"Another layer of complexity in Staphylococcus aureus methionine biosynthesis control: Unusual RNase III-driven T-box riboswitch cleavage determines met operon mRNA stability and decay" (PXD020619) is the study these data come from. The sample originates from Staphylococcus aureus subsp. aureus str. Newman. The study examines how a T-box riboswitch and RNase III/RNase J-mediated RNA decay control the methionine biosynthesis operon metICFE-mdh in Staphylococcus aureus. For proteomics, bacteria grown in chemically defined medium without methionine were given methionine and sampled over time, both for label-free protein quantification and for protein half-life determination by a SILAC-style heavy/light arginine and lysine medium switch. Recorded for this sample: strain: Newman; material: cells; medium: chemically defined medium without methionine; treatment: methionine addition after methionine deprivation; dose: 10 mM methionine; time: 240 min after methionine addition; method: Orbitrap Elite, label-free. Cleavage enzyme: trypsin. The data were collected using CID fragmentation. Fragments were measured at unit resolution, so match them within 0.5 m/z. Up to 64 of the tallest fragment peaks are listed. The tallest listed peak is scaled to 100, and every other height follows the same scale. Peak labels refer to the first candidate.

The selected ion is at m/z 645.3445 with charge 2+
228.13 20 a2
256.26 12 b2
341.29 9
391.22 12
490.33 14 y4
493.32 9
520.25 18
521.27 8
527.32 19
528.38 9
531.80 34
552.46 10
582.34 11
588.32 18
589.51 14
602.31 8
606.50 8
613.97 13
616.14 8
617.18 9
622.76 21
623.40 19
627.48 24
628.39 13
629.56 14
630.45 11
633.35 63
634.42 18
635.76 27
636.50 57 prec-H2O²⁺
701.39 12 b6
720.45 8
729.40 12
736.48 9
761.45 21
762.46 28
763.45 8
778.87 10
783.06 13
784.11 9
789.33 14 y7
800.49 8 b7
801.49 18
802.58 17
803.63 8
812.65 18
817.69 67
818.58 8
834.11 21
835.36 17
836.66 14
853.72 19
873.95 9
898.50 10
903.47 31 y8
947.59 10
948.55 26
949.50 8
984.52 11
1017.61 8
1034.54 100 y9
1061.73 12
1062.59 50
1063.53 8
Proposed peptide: [+57.0215]-VVMNEAVELTK
Certainty: 50%
Precursor neutral mass: 1288.674 Da